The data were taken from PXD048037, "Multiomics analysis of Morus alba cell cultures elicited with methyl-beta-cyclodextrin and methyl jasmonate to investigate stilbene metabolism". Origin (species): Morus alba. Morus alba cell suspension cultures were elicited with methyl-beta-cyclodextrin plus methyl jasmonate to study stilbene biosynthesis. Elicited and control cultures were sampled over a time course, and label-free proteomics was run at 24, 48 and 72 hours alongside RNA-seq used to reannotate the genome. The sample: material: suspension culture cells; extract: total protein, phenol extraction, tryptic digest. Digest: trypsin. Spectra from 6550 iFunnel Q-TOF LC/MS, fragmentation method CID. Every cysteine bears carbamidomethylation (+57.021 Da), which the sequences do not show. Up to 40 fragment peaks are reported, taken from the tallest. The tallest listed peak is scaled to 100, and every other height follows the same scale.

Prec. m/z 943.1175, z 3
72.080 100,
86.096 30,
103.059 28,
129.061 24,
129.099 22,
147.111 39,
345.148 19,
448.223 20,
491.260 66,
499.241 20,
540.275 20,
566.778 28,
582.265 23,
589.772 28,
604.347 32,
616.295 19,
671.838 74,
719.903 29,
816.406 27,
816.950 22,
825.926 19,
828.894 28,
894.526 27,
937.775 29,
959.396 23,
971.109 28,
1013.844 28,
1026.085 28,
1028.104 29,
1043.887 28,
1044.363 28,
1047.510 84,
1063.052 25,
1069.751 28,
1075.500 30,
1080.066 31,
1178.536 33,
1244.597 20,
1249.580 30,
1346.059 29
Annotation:
147.111: y1
491.260: y4
604.347: y5
1047.510: y9
1178.536: y10
589.772: y10++
1249.580: y11
1075.500: b10
129.099: y1-H2O
616.295: y11-H2O++
959.396: b9-NH3
1244.597: b12-NH3
671.838: b13-H2O++
816.406: b16-H2O++
72.080: V immonium
86.096: L/I immonium
What it could be:
1. DGFAEGK[+43.0058]DLVVSVMSAMGEEQICALK: low, 40%
Precursor neutral mass: 2826.331 Da